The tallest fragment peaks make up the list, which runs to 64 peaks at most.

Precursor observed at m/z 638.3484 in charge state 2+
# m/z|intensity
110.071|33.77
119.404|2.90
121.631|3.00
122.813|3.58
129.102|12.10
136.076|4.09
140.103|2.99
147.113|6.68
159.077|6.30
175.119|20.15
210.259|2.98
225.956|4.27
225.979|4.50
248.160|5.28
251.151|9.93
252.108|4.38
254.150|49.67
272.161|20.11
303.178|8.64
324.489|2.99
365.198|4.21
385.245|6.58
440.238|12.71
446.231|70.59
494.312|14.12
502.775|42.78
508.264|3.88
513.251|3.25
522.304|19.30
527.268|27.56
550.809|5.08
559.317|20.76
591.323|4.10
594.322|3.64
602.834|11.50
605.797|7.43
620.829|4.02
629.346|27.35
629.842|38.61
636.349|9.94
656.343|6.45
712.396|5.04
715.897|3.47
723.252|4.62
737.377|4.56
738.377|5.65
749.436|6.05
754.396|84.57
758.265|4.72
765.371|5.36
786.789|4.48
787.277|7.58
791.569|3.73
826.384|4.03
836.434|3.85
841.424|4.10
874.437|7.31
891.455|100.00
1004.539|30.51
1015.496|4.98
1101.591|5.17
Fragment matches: 175.12 -> y1 +R | 303.18 -> y2 +Q | 440.24 -> y3 +H | 527.27 -> y4 +S | 754.40 -> y6 +NL | 891.46 -> y7 +H | 446.23 -> y7^2 | 1004.54 -> y8 +L | 502.78 -> y8^2 | 559.32 -> y9^2 +I | 602.83 -> y10^2 +S | 159.08 -> b2 +AS | 272.16 -> b3 +I | 385.25 -> b4 +L | 522.30 -> b5 +H | 636.35 -> b6 +N | 749.44 -> b7 +L | 1101.59 -> b10 +SHQ | 737.38 -> y6-NH3 | 874.44 -> y7-NH3 | 550.81 -> y9-NH3^2 | 594.32 -> y10-NH3^2 | 254.15 -> b3-H2O | 494.31 -> a5 | 629.35 -> precursor-H2O^2 | 629.84 -> precursor-NH3^2 | 251.15 -> int LH | 252.11 -> int HN | 110.07 -> H immonium
Likeliest peptide: ASILHNLSHQR (0.99)
Formula: C54H90N20O16
Bond coverage: 10 of 10
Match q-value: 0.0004
Residues the ladder does not order: none

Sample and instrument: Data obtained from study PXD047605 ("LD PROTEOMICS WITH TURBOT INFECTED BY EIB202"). Source organism: Scophthalmus maximus. Recorded for this sample: material: liver lipid droplets; time: 48 hours post-injection; treatment: PBS injection (control). Proteins were subjected to digestion with trypsin. How were the spectra acquired? On Q Exactive HF, using HCD.